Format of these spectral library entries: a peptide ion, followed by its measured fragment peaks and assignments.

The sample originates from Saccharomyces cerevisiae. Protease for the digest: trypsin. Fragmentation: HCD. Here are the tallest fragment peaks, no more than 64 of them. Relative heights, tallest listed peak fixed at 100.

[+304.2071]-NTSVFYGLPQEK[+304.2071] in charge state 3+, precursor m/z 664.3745
120.081 : 44 immonium F
136.076 : 47 immonium Y
173.128 : 51
175.119 : 13
178.394 : 15
198.124 : 8
200.139 : 7
201.123 : 39
214.118 : 12
226.118 : 25
230.170 : 7
300.192 : 10
304.161 : 7
305.214 : 12 cleaved tag
345.709 : 10 y3-H2O++
355.161 : 7 PQE internal
388.288 : 9
394.727 : 9 y4-NH3++
403.241 : 33 y4++
419.258 : 8 b1
447.289 : 9
451.320 : 41 y1
562.352 : 8 y2-H2O
575.347 : 29
580.363 : 44 y2
589.327 : 13 b3-H2O
605.289 : 9
607.337 : 22 b3
632.372 : 26
632.901 : 7
676.416 : 10
678.410 : 11 a4
688.395 : 14 b4-H2O
691.396 : 9 y3-NH3
704.925 : 19
706.405 : 65 b4
722.416 : 39
733.437 : 100
734.331 : 13
789.979 : 30
805.474 : 66 y4
825.474 : 9 a5
832.489 : 18
838.489 : 8
847.000 : 44
853.469 : 47 b5
863.374 : 16
878.422 : 9
896.435 : 8
896.533 : 8
966.540 : 8
1016.535 : 11 b6
1017.540 : 14 b6 13C
1026.436 : 28
1073.557 : 41 b7
1074.561 : 50 b7 13C
1139.519 : 13
1168.598 : 7
1171.609 : 8
1173.618 : 8
1303.734 : 7
1304.728 : 11
1305.728 : 13
1531.855 : 7
Conf.: 0.99

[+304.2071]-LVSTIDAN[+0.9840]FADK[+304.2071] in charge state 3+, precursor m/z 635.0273
120.081 : 33 immonium F
159.076 : 6 DA-CO internal
178.392 : 3
178.399 : 5
187.071 : 10 DA internal
187.144 : 6 TI-CO internal
189.087 : 3 ST internal
189.102 : 5
215.139 : 4 TI internal
217.097 : 3
229.118 : 9 ID internal
230.170 : 7
233.180 : 3
235.108 : 40 N[+0.9840]F-CO internal
263.103 : 9 N[+0.9840]F internal
288.134 : 3
289.118 : 3
293.698 : 4
302.098 : 4 DAN[+0.9840] internal
305.214 : 9 cleaved tag
306.145 : 4
330.166 : 8 TID internal
334.140 : 3 AN[+0.9840]F internal
335.217 : 13
344.222 : 12
377.761 : 7
381.177 : 4
388.288 : 5
390.304 : 8 a1
400.764 : 5
403.161 : 3
417.198 : 6 STID internal
418.299 : 40 b1
421.172 : 3
449.272 : 8
450.318 : 2
451.320 : 51 y1
489.373 : 3 a2
517.367 : 51 b2
565.345 : 2
566.347 : 66 y2
586.389 : 20 b3-H2O
604.399 : 33 b3
637.384 : 100 y3
643.410 : 2
649.843 : 2
661.421 : 6
669.426 : 5
677.452 : 6 a4
687.436 : 53 b4-H2O
704.445 : 2
705.447 : 73 b4
784.452 : 13 y4
790.536 : 4 a5
800.521 : 9 b5-H2O
818.531 : 14 b5
881.468 : 3 y5-H2O
899.479 : 18 y5
933.558 : 50 b6
970.516 : 4 y6
1004.595 : 17 b7
1085.544 : 4 y7
1101.611 : 3 b8-H2O
1119.621 : 14 b8
Conf.: 0.99

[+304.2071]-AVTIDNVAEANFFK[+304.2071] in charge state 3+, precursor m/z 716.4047
120.080 : 14 immonium F
136.075 : 13
149.517 : 5
149.528 : 9
149.533 : 12
149.537 : 9
149.545 : 5
173.092 : 5 AE-CO internal
175.119 : 5
178.393 : 18
178.400 : 15
186.087 : 4 AN internal
186.123 : 4
201.086 : 13 AE internal
229.118 : 7 ID internal
230.076 : 15 DN internal
230.169 : 10
233.180 : 5
272.123 : 4 AEA internal
305.214 : 13 cleaved tag
330.166 : 8 TID internal
336.224 : 20
343.160 : 9 IDN internal
345.229 : 9
376.251 : 14 b1
388.288 : 8
402.742 : 14
451.320 : 86 y1
459.764 : 19
475.320 : 35 b2
486.788 : 5
500.786 : 5
509.298 : 35
544.816 : 6
550.389 : 4
558.357 : 18 b3-H2O
576.367 : 67 b3
598.388 : 90 y2
603.384 : 4
606.305 : 5
629.029 : 25
671.441 : 8 b4-H2O
689.451 : 35 b4
745.456 : 26 y3
749.362 : 10
775.412 : 4
804.478 : 70 b5
842.472 : 9 y4-NH3
859.500 : 21 y4
861.401 : 4
864.478 : 5
890.525 : 7 a6
900.511 : 7 b6-H2O
912.429 : 9
913.509 : 6 y5-NH3
918.520 : 100 b6
930.536 : 17 y5
989.594 : 7 a7
1017.590 : 23 b7
1042.552 : 5 y6-NH3
1059.577 : 4 y6
1088.625 : 9 b8
1130.614 : 8 y7
1217.675 : 6 b9
Conf.: 0.99